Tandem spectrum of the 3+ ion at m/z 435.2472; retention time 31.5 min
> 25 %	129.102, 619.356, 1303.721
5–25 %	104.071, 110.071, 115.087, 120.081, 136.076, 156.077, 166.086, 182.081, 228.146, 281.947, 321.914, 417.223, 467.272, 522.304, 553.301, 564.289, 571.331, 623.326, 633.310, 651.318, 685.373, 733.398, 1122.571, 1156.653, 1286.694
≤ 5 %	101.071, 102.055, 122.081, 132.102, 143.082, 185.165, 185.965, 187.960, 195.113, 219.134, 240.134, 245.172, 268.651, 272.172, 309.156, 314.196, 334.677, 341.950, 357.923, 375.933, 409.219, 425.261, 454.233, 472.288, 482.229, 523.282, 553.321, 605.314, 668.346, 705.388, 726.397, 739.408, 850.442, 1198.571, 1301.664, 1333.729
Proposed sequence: RAKSQNPLRSF (confidence 0.99)
Matched intensity: 48% | Cleavages seen: 6 of 10 | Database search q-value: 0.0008 | Taxon: Homo sapiens | Order not fixed by the main ion series: R1-A2, K3-Q5, R9-S10
Peak labels: 166.086 (y1); 409.219 (y3); 522.304 (y4); 619.356 (y5); 733.398 (y6); 228.146 (b2); 571.331 (b5); 685.373 (b6); 425.261 (b4-18); 553.321 (b5-18); 668.346 (b6-17); 334.677 (b6-17^2); 1303.721 (p); 101.071 (immonium Q); 120.081 (immonium F)

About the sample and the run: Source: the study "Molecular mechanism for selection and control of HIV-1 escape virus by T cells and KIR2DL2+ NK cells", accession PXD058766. The study's record names Homo sapiens and Human immunodeficiency virus 1. HLA class I-peptide complexes immunoprecipitated with W6/32 from infected cells, acid-eluted, RP-HPLC pre-fractionated into odd/even pools; nanoLC C18 60 min gradient, Q Exactive HF-X DDA, HCD. Sample conditions: strain: CD4.221-C*12:02; material: B lymphoblastoid cells; treatment: HIV-1 NL4-3 PolV472A infection; genotype: virus Pol V472A mutant; time: 3 days post infection; extract: HLA class I peptides (W6/32 immunoprecipitation); fraction: odd fraction pool. Prep note: protease digestion skipped.